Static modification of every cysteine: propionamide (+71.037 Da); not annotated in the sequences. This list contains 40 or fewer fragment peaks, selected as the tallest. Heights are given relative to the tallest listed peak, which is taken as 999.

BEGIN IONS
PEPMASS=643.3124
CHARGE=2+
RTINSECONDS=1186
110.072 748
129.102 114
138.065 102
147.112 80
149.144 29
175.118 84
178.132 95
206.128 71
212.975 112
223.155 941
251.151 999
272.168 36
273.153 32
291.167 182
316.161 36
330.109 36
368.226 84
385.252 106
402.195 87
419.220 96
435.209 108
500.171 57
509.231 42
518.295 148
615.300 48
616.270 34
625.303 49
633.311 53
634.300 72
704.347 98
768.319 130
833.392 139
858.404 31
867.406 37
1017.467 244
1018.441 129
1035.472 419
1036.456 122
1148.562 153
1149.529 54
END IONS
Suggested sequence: HLW[Oxidation]EADVQGSK - very likely, 90%
Theoretical neutral mass: 1284.6099 Da
Share of listed intensity explained: 82%
Bond coverage: 9 of 10
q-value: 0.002
Source protein: Argininosuccinate lyase (ASL, Q3SZJ0)
Position in protein: 33-43
Species: Bos taurus
Order not shown by the fragments: G9-S10
Peak assignments: imm H (110.072), y1-18 (129.102), y1 (147.112), a2 (223.155), b2 (251.151), y3-18 (273.153), y3 (291.167), internal-LW[Oxidation] (316.161), y4-17 (402.195), y4 (419.220), b3-18 (435.209), y9-18^2 (509.231), y5 (518.295), y6-18 (615.300), y6 (633.311), parent-18^2 (634.300), y7 (704.347), b6 (768.319), y8 (833.392), b7 (867.406), y9-18 (1017.467), y9-17 (1018.441), y9 (1035.472), y10 (1148.562)

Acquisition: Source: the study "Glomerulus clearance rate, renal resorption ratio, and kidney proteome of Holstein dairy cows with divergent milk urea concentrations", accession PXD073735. Organism: Bos taurus. Experimental condition: strain: German Holstein; material: kidney cortex and medulla; medium: total mixed ration, 15% crude protein. Protein cleavage by trypsin. Acquisition instrument: Q Exactive HF.